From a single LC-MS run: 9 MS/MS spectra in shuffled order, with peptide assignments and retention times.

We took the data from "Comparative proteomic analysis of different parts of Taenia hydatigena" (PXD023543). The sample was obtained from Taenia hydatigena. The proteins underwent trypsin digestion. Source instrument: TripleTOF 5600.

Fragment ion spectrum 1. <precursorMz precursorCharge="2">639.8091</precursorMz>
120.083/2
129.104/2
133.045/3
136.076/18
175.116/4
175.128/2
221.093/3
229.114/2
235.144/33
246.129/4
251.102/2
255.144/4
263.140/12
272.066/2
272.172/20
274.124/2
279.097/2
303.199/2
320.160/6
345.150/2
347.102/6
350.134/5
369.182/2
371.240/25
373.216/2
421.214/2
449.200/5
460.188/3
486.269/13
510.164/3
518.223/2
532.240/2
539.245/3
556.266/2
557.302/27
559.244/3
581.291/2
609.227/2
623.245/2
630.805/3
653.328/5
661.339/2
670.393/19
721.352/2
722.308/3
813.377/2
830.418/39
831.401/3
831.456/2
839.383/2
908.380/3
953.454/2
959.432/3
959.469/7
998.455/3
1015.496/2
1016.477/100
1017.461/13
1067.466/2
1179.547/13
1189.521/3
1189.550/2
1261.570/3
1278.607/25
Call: VYGEC[Carbamidomethyl]IADVPR - confident
Ions assigned: 175.116 y1+ | 272.172 y2+ | 371.240 y3+ | 486.269 y4+ | 557.302 y5+ | 670.393 y6+ | 830.418 y7+ | 959.469 y8+ | 1016.477 y9+ | 1179.547 y10+ | 263.140 b2+ | 320.160 b3+ | 449.200 b4+ | 609.227 b5+ | 722.308 b6+ | 908.380 b8+ | 255.144 y2-NH3+ | 813.377 y7-NH3+ | 998.455 y9-H2O+ | 235.144 a2+ | 630.805 p-H2O++ | 1278.607 p+ | 221.093 int(YG) | 274.124 int(C[Carbamidomethyl]I) | 347.102 int(GEC[Carbamidomethyl]) | 350.134 int(YGE) | 460.188 int(GEC[Carbamidomethyl]I) | 510.164 int(YGEC[Carbamidomethyl]) | 136.076 Imm-Y
Eluted at 16.5 min

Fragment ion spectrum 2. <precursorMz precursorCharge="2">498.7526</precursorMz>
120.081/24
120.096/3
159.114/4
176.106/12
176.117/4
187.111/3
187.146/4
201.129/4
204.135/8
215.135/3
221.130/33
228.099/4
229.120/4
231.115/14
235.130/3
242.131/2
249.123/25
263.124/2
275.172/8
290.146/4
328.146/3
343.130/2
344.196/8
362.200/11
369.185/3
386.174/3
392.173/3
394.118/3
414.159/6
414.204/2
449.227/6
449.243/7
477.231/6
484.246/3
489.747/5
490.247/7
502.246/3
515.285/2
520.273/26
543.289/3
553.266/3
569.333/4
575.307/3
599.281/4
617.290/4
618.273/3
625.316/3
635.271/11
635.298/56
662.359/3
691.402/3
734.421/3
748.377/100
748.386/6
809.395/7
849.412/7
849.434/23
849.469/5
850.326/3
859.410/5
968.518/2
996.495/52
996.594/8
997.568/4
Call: FTIDASSAGK - confident
Ions assigned: 204.135 y2+ | 275.172 y3+ | 449.243 y5+ | 520.273 y6+ | 748.386 y8+ | 849.434 y9+ | 249.123 b2+ | 362.200 b3+ | 477.231 b4+ | 635.298 b6+ | 187.111 y2-NH3+ | 618.273 y7-NH3+ | 231.115 b2-H2O+ | 344.196 b3-H2O+ | 617.290 b6-H2O+ | 221.130 a2+ | 489.747 p-H2O++ | 490.247 p-NH3++ | 996.495 p+ | 229.120 int(ID) | 120.081 Imm-F
Eluted at 12.0 min

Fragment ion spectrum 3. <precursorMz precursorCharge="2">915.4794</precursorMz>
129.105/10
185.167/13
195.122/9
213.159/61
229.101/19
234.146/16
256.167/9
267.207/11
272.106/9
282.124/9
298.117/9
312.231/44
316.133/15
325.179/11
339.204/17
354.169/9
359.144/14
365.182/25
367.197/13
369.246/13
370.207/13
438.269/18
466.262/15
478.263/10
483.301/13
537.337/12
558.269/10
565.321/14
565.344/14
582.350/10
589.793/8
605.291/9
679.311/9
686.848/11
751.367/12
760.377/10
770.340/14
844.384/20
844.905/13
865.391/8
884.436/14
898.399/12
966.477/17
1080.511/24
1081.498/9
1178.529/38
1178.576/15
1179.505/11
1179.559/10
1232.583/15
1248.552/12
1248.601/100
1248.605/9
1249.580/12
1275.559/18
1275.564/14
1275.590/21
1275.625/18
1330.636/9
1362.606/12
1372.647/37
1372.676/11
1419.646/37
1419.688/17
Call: VLVVGNPANTNC[Carbamidomethyl]LIMSK - confident
Ions assigned: 234.146 y2+ | 365.182 y3+ | 478.263 y4+ | 966.477 y8+ | 1080.511 y9+ | 1248.605 y11+ | 1419.688 y13+ | 213.159 b2+ | 312.231 b3+ | 582.350 b6+ | 751.367 y14-NH3++ | 565.344 b6-NH3+ | 185.167 a2+ | 256.167 int(VVG) | 369.246 int(LVVG) | 370.207 int(VVGN)
Eluted at 24.7 min

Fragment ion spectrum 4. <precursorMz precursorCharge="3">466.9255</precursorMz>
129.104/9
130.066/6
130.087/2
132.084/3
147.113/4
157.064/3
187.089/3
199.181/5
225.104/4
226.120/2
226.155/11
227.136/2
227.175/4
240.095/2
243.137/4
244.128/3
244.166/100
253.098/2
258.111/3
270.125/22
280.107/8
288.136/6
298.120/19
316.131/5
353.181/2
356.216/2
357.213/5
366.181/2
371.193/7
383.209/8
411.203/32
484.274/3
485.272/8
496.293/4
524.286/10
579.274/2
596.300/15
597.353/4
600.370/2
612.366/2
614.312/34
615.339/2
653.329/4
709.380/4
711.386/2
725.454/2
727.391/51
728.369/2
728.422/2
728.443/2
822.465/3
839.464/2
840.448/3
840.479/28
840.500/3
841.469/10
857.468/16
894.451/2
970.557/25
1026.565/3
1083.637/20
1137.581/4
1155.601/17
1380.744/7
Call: EWLLEQLKDPK - confident
Ions assigned: 147.113 y1+ | 244.166 y2+ | 600.370 y5+ | 728.422 y6+ | 857.468 y7+ | 970.557 y8+ | 1083.637 y9+ | 316.131 b2+ | 1155.601 b9+ | 130.087 y1-NH3+ | 226.155 y2-H2O+ | 227.136 y2-NH3+ | 839.464 y7-H2O+ | 840.448 y7-NH3+ | 298.120 b2-H2O+ | 411.203 b3-H2O+ | 524.286 b4-H2O+ | 653.329 b5-H2O+ | 1137.581 b9-H2O+ | 288.136 a2+ | 199.181 int(LL-CO) | 227.175 int(LL) | 244.128 int(KD) | 353.181 int(LEQ-H2O) | 356.216 int(LLE) | 357.213 int(LKD) | 371.193 int(LEQ) | 484.274 int(LLEQ) | 485.272 int(QLKD)
Eluted at 28.4 min

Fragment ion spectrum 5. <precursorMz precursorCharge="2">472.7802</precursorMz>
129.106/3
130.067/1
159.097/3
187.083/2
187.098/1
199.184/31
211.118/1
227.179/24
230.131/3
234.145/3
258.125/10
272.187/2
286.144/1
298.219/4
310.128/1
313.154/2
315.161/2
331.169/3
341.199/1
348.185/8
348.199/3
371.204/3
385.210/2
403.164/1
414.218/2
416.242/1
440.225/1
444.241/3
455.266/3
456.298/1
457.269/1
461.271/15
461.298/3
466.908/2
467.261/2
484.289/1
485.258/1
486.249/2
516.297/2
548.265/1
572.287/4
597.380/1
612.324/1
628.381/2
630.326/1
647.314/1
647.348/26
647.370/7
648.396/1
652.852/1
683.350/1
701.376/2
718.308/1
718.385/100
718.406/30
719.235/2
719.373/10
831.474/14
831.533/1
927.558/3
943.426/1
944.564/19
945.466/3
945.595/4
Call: LLAWLNSK - confident
Ions assigned: 234.145 y2+ | 348.185 y3+ | 461.271 y4+ | 647.348 y5+ | 718.385 y6+ | 831.474 y7+ | 416.242 y7++ | 227.179 b2+ | 484.289 b4+ | 597.380 b5+ | 444.241 y4-NH3+ | 630.326 y5-NH3+ | 701.376 y6-NH3+ | 199.184 a2+ | 456.298 a4+ | 258.125 int(AW)
Eluted at 26.6 min

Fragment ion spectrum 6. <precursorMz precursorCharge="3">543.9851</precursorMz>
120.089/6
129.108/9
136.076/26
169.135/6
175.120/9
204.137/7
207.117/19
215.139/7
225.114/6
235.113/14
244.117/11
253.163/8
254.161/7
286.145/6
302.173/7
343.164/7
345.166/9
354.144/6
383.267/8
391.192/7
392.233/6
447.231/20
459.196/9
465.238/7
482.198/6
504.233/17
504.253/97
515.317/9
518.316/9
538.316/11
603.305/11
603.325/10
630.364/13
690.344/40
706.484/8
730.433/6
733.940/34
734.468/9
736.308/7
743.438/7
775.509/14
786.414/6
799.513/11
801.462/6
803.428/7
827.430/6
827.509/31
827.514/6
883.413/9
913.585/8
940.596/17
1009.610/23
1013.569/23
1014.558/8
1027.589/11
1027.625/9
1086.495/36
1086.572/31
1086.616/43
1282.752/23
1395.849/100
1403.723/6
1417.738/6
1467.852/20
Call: YALLRPLLSVGSGQR - confident
Ions assigned: 175.120 y1+ | 447.231 y4+ | 504.253 y5+ | 603.325 y6+ | 690.344 y7+ | 803.428 y8+ | 1013.569 y10+ | 1282.752 y12+ | 1395.849 y13+ | 733.940 y14++ | 827.514 b7+ | 940.596 b8+ | 1027.625 b9+ | 244.117 y5-NH3++ | 786.414 y8-NH3+ | 1009.610 b9-H2O+ | 799.513 a7+ | 538.316 p-NH3+++ | 254.161 int(RP) | 136.076 Imm-Y
Eluted at 28.2 min

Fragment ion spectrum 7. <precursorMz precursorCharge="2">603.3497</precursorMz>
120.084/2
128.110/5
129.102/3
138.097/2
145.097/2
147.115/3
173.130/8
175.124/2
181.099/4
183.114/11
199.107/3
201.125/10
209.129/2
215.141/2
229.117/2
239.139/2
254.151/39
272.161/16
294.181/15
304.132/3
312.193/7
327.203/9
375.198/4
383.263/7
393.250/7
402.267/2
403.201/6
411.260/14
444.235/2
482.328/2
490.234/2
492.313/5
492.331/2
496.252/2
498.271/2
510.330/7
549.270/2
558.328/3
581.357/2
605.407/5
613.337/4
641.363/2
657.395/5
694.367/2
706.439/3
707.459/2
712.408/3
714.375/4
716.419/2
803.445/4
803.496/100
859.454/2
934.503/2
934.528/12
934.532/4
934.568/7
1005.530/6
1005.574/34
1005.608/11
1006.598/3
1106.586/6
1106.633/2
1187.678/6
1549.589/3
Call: VTAMPTLVVFK - confident
Ions assigned: 147.115 y1+ | 294.181 y2+ | 393.250 y3+ | 492.313 y4+ | 605.407 y5+ | 706.439 y6+ | 803.496 y7+ | 934.532 y8+ | 1005.574 y9+ | 1106.633 y10+ | 201.125 b2+ | 272.161 b3+ | 403.201 b4+ | 714.375 b7+ | 129.102 y1-H2O+ | 183.114 b2-H2O+ | 254.151 b3-H2O+ | 173.130 a2+ | 181.099 int(PT-H2O) | 199.107 int(PT) | 215.141 int(TL) | 304.132 int(TAM) | 312.193 int(PTL) | 411.260 int(PTLV) | 510.330 int(PTLVV) | 657.395 int(PTLVVF) | 120.084 Imm-F
Eluted at 31.7 min

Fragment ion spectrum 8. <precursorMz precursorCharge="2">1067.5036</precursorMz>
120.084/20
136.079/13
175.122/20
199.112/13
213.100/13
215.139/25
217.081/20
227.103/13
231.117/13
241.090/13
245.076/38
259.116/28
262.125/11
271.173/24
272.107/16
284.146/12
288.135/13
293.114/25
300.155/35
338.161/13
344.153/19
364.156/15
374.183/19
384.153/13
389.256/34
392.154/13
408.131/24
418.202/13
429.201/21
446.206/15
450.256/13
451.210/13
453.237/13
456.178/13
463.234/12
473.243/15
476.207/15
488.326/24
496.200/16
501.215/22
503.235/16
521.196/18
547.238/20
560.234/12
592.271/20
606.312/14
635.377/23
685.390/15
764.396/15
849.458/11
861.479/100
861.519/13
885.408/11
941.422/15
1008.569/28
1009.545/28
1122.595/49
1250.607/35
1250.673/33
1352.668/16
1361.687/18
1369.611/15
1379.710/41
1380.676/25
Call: ALDEYYEQNFPEFVTLR - confident
Ions assigned: 175.122 y1+ | 389.256 y3+ | 488.326 y4+ | 635.377 y5+ | 861.479 y7+ | 1008.569 y8+ | 1122.595 y9+ | 1250.673 y10+ | 1379.710 y11+ | 300.155 b3+ | 429.201 b4+ | 592.271 b5+ | 271.173 y2-NH3+ | 1361.687 y11-H2O+ | 473.243 int(PEFV) | 120.084 Imm-F | 136.079 Imm-Y
Eluted at 38.0 min

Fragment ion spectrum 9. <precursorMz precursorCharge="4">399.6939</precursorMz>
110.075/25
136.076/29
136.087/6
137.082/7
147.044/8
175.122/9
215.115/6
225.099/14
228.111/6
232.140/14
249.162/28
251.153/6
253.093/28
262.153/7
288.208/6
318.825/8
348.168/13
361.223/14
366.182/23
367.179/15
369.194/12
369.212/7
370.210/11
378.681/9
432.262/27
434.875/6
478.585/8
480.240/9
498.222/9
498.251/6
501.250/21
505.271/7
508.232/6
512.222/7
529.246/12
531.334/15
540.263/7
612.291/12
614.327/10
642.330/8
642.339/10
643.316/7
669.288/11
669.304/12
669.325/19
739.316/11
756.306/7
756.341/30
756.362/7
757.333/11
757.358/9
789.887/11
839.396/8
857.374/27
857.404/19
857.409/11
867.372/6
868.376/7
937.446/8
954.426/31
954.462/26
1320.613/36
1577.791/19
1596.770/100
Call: YLDHLPTSGNEHGR - confident
Ions assigned: 175.122 y1+ | 232.140 y2+ | 369.194 y3+ | 498.251 y4+ | 612.291 y5+ | 669.304 y6+ | 756.341 y7+ | 857.374 y8+ | 954.426 y9+ | 529.246 b4+ | 642.330 b5+ | 215.115 y2-NH3+ | 480.240 y4-H2O+ | 739.316 y7-NH3+ | 249.162 a2+ | 501.250 a4+ | 366.182 int(LDH) | 136.076 Imm-Y
Eluted at 9.2 min